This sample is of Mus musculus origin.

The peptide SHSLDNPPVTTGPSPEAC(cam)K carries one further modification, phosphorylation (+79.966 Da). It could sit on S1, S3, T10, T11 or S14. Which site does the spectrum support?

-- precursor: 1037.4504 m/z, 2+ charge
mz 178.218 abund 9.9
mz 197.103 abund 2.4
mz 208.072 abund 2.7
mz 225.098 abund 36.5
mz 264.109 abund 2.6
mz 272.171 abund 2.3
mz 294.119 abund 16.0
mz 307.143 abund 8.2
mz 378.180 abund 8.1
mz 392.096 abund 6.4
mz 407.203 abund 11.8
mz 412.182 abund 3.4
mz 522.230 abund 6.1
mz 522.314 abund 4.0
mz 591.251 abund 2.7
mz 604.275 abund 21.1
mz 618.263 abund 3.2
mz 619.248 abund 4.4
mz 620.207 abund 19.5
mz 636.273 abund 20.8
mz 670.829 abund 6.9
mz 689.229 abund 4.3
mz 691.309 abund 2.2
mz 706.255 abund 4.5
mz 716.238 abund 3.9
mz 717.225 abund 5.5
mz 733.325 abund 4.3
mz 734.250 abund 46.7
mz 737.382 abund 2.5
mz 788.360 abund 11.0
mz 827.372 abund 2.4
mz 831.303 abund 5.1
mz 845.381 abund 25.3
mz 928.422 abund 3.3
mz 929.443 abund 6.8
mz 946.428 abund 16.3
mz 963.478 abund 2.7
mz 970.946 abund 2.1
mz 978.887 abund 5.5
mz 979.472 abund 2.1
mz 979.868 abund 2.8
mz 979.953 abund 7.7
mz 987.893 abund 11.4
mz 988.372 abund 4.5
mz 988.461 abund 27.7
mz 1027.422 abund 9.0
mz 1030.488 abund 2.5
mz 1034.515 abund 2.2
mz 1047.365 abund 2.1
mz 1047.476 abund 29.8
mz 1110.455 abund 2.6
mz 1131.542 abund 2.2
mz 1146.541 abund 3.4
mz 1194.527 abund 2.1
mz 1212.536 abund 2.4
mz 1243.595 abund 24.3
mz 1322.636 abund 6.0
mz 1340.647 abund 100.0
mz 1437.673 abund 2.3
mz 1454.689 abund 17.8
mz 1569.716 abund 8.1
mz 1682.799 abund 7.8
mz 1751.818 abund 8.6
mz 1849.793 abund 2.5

The modification is assigned to S3: SHS(ph)LDNPPVTTGPSPEAC(cam)K. Compatible with b2 at 225.098 and y17 at 1849.793: S3. Not compatible: S1. A fit to b6 at 734.250, y10 at 1047.476 and y13 at 1340.647 is obtained with S3 and not with T10. b6 at 734.250, y10 at 1047.476 and y13 at 1340.647 can be explained by S3 but not by T11.

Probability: 99%
Assigned peaks: a2 197.103, b2 225.098, b3-H3PO4 294.119, y2 307.143, y3 378.180, b3 392.096, b4-H3PO4 407.203, b5-H3PO4 522.230, y5 604.275, b5 620.207, b6-H3PO4 636.273, y13++ 670.829, y6 691.309, a6 706.255, b6-H2O 716.238, b6-NH3 717.225, b7-H3PO4 733.325, b6 734.250, y7 788.360, y8-H2O 827.372, b7 831.303, y8 845.381, y9-H2O 928.422, b9-H3PO4 929.443, y9 946.428, prec-H3PO4++ 988.461, b9 1027.422, b10-H3PO4 1030.488, y10 1047.476, b10-H2O 1110.455, b11-H3PO4 1131.542, y11 1146.541, y12 1243.595, y13-H2O 1322.636, y13 1340.647, y14-NH3 1437.673, y14 1454.689, y15 1569.716, y16 1682.799, y17-H3PO4 1751.818, y17 1849.793